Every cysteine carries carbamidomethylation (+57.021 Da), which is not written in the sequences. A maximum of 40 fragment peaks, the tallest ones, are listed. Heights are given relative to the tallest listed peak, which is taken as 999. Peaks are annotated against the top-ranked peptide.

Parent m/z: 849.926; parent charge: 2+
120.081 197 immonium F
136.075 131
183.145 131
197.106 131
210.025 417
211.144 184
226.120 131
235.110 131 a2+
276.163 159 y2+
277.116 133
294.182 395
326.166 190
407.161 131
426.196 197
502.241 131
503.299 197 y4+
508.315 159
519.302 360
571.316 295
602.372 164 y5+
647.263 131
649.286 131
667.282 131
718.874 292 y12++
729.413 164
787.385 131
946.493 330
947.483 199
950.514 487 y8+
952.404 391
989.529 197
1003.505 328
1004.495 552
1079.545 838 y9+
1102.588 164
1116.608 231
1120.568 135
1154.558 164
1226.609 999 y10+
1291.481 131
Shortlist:
- DFPIFESNFVQVTR	0.99
PTMs: none | Calculated mass: 1697.8413 Da | Explained intensity: 34% | Backbone bonds with an ion: 7 of 13 | Neutral mass: 1697.837 Da | Residues whose order the peaks leave open: D1-F2, P3-I4, S7-F9, Q11-V12, T13-R14

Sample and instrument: Sample source (organism): Sus scrofa domesticus. Peptides were produced with trypsin as the protease. Tandem mass spectra were obtained on TripleTOF 5600.